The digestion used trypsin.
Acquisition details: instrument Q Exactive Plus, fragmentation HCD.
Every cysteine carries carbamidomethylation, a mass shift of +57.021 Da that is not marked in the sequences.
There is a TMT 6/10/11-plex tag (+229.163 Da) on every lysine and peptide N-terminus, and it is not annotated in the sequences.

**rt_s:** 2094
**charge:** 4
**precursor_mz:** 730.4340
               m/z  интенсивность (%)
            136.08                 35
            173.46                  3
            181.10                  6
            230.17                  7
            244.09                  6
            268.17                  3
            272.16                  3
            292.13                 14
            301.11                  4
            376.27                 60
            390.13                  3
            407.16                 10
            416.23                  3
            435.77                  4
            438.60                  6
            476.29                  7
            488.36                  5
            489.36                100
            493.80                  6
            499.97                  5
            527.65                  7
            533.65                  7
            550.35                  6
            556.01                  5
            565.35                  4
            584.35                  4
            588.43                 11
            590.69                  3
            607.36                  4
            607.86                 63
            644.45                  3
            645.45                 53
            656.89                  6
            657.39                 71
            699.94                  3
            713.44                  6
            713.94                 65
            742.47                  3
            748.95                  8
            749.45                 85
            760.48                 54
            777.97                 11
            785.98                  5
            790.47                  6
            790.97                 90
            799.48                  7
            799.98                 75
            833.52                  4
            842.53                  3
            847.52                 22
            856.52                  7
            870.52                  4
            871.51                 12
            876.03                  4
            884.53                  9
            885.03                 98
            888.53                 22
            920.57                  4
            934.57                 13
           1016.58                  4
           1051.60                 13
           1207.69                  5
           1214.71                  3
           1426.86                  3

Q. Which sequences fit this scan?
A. ADKNVLDVLATIGVYQDGVIK
ID confidence: 99%
Not ruled out: none found

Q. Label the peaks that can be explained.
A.
mz,ion
376.27,y1
489.36,y2
588.43,y3
645.45,y4
760.48,y5
888.53,y6
1051.60,y7
1207.69,y9
416.23,b2
493.80,b5^2
550.35,b6^2
1214.71,b7
607.86,b7^2
657.39,b8^2
1426.86,b9
713.94,b9^2
749.45,b10^2
799.98,b11^2
856.52,b12^2
885.03,b13^2
934.57,b14^2
742.47,y5-H2O
871.51,y6-NH3
790.97,b11-H2O^2
847.52,b12-H2O^2
876.03,b13-H2O^2
244.09,internal QD
272.16,internal TIG
292.13,internal YQ
301.11,internal QDG
407.16,internal YQD
136.08,Imm-Y
230.17,intact tag

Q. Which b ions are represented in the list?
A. b2, b5, b6, b7, b8, b9, b10, b11, b12, b13 and b14.

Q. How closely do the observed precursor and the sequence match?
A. Against the calculated m/z of 730.4347, the error is -1.0 ppm.